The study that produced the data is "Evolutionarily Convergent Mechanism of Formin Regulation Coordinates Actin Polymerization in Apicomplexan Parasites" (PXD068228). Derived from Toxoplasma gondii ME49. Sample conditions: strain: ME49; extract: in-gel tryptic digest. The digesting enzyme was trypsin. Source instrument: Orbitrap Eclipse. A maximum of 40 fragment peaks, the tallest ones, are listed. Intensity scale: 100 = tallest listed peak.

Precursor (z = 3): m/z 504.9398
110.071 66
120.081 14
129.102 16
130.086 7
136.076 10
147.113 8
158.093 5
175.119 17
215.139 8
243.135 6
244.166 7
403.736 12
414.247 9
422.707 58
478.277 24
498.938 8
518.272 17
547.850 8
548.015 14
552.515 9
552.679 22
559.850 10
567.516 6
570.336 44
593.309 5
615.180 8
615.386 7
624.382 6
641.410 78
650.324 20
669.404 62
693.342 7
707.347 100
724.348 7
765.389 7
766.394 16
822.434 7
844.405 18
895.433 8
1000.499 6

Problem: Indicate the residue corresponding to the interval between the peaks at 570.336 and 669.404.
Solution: The gap amounts to 99.068; the matching residue is valine (V) at residue mass 99.068.

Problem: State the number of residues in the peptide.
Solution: 15 amino acid residues.

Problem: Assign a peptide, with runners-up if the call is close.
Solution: RGSLVGVHGGDVFGR (prob. 0.99)

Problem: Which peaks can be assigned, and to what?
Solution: imm H (110.071) | imm F (120.081) | y1-NH3+ (158.093) | y1+ (175.119) | b8++ (403.736) | b4+ (414.247) | y8++ (422.707) | y4+ (478.277) | precursor-H2O+++ (498.938) | b11++ (518.272) | b6+ (570.336) | y5+ (593.309) | a7+ (641.410) | y6+ (650.324) | b7+ (669.404) | y7+ (707.347) | y8+ (844.405) | y10+ (1000.499)